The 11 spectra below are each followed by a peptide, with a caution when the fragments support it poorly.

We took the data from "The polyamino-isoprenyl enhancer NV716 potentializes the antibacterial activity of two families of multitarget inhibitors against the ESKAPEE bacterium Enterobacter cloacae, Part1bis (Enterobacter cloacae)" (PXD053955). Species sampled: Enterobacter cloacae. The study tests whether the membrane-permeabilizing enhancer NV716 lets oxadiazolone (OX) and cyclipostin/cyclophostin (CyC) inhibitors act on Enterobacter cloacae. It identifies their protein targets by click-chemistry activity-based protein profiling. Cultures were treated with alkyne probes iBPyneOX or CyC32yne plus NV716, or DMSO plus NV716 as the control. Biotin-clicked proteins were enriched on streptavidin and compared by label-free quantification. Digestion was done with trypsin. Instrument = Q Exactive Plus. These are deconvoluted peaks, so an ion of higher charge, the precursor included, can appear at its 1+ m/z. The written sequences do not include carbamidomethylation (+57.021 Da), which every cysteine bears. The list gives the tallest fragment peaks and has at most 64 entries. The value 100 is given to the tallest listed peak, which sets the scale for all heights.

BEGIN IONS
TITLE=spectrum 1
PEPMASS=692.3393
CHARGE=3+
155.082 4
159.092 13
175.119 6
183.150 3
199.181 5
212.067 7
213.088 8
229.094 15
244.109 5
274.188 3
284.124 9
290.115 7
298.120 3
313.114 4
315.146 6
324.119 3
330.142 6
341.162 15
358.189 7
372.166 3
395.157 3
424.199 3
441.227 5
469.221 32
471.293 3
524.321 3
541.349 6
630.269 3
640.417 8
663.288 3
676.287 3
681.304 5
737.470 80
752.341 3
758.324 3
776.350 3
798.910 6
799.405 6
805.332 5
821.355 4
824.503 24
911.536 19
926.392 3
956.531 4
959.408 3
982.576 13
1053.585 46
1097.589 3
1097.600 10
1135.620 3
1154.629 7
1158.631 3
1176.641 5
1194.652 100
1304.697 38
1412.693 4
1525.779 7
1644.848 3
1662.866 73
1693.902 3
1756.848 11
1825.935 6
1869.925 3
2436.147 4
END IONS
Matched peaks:
y1+	175.12
y16++	798.91
y16++ isotope	799.41
y14+	1412.69
y15+	1525.78
y17+	1756.85
y18+	1869.93
Best match: GFLCALEENGRPAADGGIAR picked at isotope +1
Confidence: 45%
Alternatives: other (prob. 55%)

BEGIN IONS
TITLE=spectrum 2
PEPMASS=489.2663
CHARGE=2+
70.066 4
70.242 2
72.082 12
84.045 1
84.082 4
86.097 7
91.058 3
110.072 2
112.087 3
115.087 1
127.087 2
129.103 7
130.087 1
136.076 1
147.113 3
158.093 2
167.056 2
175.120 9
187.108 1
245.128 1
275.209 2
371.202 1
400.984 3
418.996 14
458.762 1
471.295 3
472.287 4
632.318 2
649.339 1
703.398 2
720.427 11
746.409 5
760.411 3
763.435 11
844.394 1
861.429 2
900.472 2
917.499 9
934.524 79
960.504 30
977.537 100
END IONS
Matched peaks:
imm(V)	72.08
imm(R-NH3)	112.09
y1-NH3+	158.09
y1+	175.12
a2+	187.11
b3+	371.20
b5+	632.32
y5-NH3+	746.41
y5+	763.44
y6-NH3+	861.43
Best match: VDRFNK[Carbamyl]R
Confidence: 40%
Alternatives: other (prob. 60%)

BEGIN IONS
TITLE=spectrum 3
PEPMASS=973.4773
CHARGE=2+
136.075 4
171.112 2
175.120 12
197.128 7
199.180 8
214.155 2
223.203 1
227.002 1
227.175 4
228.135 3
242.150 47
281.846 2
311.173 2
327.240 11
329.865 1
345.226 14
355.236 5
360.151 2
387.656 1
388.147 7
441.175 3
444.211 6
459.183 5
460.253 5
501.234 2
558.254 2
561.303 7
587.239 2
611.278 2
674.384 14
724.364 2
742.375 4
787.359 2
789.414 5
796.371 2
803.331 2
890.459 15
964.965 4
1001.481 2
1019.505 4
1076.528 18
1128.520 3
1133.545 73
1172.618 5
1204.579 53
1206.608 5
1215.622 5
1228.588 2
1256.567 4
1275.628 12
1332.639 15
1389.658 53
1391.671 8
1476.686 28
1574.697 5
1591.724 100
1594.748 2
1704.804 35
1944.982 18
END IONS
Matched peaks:
int(GL)	171.11
y1+	175.12
int(LI-CO)	199.18
a3+	214.16
int(LI)	227.18
b3+	242.15
a4+	327.24
y3+	345.23
b4+	355.24
y4+	460.25
y5+	561.30
y6+	674.38
b9-H2O+	724.36
b9+	742.38
y17-H2O++	787.36
y7+	789.41
y17++	796.37
y8+	890.46
parent-NH3++	964.97
y9-H2O+	1001.48
y9+	1019.51
y10+	1076.53
y11+	1133.55
y12+	1204.58
y13+	1275.63
y14+	1332.64
y15+	1389.66
y16+	1476.69
y17-NH3+	1574.70
y17+	1591.72
y18+	1704.80
Best match: AGLIN[Deamidated]SGGAAGGETDLTDAVR
Confidence: 99%
Alternatives: none found
Intensity explained: 84%

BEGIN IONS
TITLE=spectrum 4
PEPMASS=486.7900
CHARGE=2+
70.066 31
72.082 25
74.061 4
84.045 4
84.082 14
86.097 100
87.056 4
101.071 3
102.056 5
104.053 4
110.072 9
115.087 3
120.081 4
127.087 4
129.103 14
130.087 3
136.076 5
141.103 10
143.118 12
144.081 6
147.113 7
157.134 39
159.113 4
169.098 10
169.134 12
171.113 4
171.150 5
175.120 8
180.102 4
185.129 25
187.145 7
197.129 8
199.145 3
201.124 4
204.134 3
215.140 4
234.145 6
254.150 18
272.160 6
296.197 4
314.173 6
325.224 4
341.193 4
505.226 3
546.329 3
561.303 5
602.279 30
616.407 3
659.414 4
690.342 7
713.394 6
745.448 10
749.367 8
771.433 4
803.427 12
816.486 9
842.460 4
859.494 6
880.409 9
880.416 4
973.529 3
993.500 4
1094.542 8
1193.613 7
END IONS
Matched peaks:
imm(V)	72.08
imm(E-H2O)	84.05
imm(K-NH3)	84.08
imm(L/I)	86.10
imm(E)	102.06
y1-H2O+	129.10
y1-NH3+	130.09
y1+	147.11
a2+	157.13
b2+	185.13
b3+	314.17
y4+	546.33
y5+	659.41
y6-NH3+	771.43
y7-NH3+	842.46
y7+	859.49
Best match: IAELVK[Carbamyl]EK
Confidence: 70%
Alternatives: other (prob. 30%)

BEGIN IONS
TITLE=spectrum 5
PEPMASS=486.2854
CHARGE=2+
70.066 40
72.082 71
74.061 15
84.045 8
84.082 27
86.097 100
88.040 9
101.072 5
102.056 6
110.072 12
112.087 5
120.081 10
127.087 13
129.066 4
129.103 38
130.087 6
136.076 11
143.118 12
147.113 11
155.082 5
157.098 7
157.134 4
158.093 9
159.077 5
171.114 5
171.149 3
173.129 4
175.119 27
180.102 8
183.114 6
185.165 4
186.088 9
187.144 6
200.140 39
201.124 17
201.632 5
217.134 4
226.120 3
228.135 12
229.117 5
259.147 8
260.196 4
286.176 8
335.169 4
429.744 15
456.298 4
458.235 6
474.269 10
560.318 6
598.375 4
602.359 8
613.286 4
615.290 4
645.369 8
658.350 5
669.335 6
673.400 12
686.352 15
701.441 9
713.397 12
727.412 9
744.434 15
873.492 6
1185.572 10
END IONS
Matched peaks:
imm(T)	74.06
imm(L/I)	86.10
imm(R-NH3)	112.09
y1-NH3+	158.09
y1+	175.12
a2+	200.14
b2+	228.14
int(LAT)	286.18
y9++	429.74
y6+	602.36
y7+	673.40
y8-NH3+	727.41
y8+	744.43
Best match: LNAALATAAR
Confidence: 30%
Alternatives: K[Formyl]AAAIVTNR (prob. 10%); [Formyl]-KAAAIVTNR (prob. 5%); other (prob. 55%)

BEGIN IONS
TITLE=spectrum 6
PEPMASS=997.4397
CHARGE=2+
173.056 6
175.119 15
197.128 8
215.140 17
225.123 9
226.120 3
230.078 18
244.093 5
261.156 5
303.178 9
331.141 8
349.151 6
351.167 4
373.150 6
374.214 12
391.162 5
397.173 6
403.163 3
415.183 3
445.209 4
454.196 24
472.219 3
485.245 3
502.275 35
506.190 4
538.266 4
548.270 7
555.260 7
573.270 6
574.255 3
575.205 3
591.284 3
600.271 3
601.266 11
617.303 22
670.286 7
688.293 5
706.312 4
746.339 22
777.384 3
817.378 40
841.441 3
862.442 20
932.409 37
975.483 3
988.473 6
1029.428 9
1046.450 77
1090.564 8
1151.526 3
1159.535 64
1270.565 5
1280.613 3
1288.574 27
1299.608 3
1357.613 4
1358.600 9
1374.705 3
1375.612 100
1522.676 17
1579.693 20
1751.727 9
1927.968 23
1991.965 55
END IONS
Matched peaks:
int(GN[Deamidated])	173.06
y1+	175.12
a2+	215.14
b2-H2O+	225.12
int(ND)	230.08
int(DQ)	244.09
y2+	303.18
y3+	374.21
b4-H2O+	397.17
b4+	415.18
b5-H2O+	454.20
y4-NH3+	485.25
y4+	502.28
y5-NH3+	600.27
b6-H2O+	601.27
y5+	617.30
b7-H2O+	688.29
b7+	706.31
y6+	746.34
y7+	817.38
y8+	932.41
y9-NH3+	1029.43
y9+	1046.45
y10+	1159.54
y11-H2O+	1270.57
y11+	1288.57
y12-H2O+	1357.61
y12+	1375.61
y13+	1522.68
y14+	1579.69
Best match: EIGN[Deamidated]GFSELNDAEDQAQR
Confidence: 98%
Alternatives: none found
Intensity explained: 72%

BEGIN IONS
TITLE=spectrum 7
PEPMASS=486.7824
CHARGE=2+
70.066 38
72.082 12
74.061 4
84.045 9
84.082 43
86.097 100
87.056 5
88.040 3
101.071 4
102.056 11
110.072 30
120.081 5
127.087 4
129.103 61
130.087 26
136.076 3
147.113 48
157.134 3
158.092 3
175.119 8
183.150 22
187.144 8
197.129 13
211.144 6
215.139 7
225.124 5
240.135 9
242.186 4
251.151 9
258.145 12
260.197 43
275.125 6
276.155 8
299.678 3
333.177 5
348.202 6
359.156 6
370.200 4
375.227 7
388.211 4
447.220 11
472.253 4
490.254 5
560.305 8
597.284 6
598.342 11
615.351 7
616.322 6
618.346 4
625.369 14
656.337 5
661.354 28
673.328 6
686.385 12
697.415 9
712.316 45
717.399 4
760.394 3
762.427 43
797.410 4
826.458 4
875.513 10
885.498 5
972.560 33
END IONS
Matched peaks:
imm(P)	70.07
imm(V)	72.08
imm(E-H2O)	84.05
imm(K-NH3)	84.08
imm(L/I)	86.10
imm(E)	102.06
imm(H)	110.07
y1-H2O+	129.10
y1-NH3+	130.09
y1+	147.11
a2+	183.15
b2+	211.14
int(LH)	251.15
y2-H2O+	258.15
int(HH)	275.13
y2+	276.16
b5++	299.68
b3+	348.20
y3+	375.23
int(LHH)	388.21
b5+	598.34
y5+	625.37
b6+	697.42
y6+	762.43
b7+	826.46
y7+	875.51
parent+	972.56
Best match: PLHHLVEK
Confidence: 90%
Alternatives: none found
Intensity explained: 65% | Termini: one end was not made by the enzyme

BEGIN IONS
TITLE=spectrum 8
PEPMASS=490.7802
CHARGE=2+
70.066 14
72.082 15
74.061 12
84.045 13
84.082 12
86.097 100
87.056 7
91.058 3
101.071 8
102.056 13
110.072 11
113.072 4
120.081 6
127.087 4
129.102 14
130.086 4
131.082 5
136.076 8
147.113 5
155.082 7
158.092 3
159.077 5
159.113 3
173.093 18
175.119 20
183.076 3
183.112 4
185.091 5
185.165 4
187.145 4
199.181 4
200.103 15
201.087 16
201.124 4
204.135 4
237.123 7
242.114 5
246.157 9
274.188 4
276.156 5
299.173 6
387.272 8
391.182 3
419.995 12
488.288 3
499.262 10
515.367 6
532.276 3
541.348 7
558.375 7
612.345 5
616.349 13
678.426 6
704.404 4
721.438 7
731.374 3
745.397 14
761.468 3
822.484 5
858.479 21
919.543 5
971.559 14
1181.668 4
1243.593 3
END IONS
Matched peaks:
imm(V)	72.08
imm(T)	74.06
imm(L/I)	86.10
a2+	131.08
imm(Y)	136.08
y1-NH3+	158.09
b2+	159.08
y1+	175.12
b3-H2O+	242.11
y2+	274.19
y3+	387.27
y4-NH3+	541.35
y4+	558.38
y5-NH3+	704.40
y5+	721.44
y6+	822.48
Best match: GTTYK[Carbamyl]LVR
Confidence: 90%
Alternatives: none found
Intensity explained: 37%

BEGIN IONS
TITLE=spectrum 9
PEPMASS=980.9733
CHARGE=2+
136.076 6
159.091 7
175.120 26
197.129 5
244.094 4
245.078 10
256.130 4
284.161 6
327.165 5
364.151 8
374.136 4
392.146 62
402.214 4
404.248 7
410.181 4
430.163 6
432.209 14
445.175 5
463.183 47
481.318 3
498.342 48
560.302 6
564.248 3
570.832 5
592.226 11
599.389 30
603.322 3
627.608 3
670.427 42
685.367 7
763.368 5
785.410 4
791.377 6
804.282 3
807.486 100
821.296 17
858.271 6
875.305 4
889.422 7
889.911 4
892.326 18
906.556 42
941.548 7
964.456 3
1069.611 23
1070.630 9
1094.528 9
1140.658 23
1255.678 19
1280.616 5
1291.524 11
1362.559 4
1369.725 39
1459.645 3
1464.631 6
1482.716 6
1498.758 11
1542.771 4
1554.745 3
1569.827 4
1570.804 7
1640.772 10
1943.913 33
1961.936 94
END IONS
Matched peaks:
imm(Y)	136.08
y1+	175.12
int(EN)	244.09
b2+	245.08
a3+	364.15
b3-H2O+	374.14
b3+	392.15
b4-H2O+	445.18
b4+	463.18
y4-NH3+	481.32
y4+	498.34
y10++	570.83
b5+	592.23
y5+	599.39
y6+	670.43
y12++	685.37
y14++	785.41
y7+	807.49
b7+	821.30
b8-NH3+	875.31
b8+	892.33
y8+	906.56
y9+	1069.61
y10+	1140.66
y11+	1255.68
b11+	1291.52
b12+	1362.56
y12+	1369.73
y13+	1498.76
Best match: [Formyl]-SEFAENDAYVHATPLIR
Confidence: 60%
Alternatives: S[Formyl]EFAENDAYVHATPLIR (prob. 30%)
Too few site-determining ions to place the modification firmly.

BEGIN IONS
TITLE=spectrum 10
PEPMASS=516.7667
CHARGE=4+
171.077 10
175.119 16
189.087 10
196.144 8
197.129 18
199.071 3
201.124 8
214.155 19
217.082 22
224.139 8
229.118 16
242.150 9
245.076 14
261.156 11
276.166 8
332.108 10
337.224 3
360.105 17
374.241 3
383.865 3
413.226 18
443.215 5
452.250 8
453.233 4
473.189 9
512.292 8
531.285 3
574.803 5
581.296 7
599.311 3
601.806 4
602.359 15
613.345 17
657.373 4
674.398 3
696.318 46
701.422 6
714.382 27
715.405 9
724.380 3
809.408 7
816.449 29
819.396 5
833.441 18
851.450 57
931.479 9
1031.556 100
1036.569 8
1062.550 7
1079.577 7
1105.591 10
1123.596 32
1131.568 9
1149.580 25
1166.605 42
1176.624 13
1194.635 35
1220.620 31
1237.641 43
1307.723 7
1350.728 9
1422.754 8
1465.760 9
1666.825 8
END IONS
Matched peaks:
y1+	175.12
int(TV)	201.12
a2+	214.16
int(DE-CO)	217.08
b2-H2O+	224.14
int(ID)	229.12
b2+	242.15
int(DE)	245.08
y2+	276.17
b3-H2O+	337.22
int(DED)	360.11
y3+	413.23
b4-H2O+	452.25
b4-NH3+	453.23
int(IDED)	473.19
y4+	512.29
y9-H2O++	531.29
y10-H2O++	574.80
b5-H2O+	581.30
b5+	599.31
y5+	613.35
b6-H2O+	696.32
y6+	714.38
y13-H2O++	724.38
b7-H2O+	809.41
y7-H2O+	833.44
y7+	851.45
y9-NH3+	1062.55
y9+	1079.58
y10-NH3+	1149.58
y10+	1166.61
y11-NH3+	1220.62
y11+	1237.64
y12+	1350.73
y13+	1465.76
Best match: QIIDEDLASGK[Carbamyl]HTTVHTR
Confidence: 85%
Alternatives: other (prob. 15%)
Intensity explained: 58%

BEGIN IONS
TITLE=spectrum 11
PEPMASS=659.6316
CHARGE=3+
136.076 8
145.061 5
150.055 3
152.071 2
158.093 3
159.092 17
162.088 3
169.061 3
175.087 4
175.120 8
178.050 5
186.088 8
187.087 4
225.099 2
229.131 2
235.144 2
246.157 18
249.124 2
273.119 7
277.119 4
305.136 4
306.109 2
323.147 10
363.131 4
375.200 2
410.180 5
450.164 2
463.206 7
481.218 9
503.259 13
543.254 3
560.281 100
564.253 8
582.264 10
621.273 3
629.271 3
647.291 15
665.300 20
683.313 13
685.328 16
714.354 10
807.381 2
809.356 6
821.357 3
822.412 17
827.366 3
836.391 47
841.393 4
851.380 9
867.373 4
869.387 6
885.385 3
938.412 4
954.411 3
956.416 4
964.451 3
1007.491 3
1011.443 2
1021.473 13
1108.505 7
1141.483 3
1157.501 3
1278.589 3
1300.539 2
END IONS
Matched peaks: no ion series assigned
Best match: not identified